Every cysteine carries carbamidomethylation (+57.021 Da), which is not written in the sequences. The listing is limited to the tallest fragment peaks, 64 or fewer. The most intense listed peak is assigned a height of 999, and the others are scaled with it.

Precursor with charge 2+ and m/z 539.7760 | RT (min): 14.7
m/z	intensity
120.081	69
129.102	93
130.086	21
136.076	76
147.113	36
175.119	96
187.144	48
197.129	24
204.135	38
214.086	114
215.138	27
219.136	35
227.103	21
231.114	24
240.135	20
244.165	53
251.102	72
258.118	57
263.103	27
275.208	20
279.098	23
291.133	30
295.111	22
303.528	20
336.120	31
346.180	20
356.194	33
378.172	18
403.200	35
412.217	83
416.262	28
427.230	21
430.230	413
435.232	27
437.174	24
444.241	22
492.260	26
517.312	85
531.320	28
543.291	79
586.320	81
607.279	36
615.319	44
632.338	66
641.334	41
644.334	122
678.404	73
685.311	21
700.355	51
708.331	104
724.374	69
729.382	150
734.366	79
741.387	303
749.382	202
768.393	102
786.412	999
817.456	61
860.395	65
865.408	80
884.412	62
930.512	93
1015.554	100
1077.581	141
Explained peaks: 147.113 y1, 204.135 y2, 430.230 y4, 586.320 y6, 749.382 y7, 215.138 b2, 129.102 y1-H2O, 130.086 y1-NH3, 412.217 y4-H2O, 197.129 b2-H2O, 187.144 a2, 336.120 int DYG, 136.076 imm(Y)
ID: LTDYGVPEGK (high, 99%)
Intensity explained: 23% | Backbone bonds with an ion: 6 of 9 | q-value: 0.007 | Protein match: Phosphofructokinase domain-containing protein (CHLRE_12g553250v5, A8IYM0) | Observed mass: 1077.537 Da | Order taken from the database: L1-T2, G5-V6, P7-E8

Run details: Species of origin: Chlamydomonas reinhardtii. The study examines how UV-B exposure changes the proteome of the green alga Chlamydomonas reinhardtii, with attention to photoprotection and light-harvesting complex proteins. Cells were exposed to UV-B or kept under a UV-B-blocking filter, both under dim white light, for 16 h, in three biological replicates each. Recorded for this sample: material: cells, membrane-enriched pellet; treatment: control (UV-B blocked); time: 16 h; medium: High Salt Medium. For digestion, trypsin was used. Spectrometer: Q Exactive HF.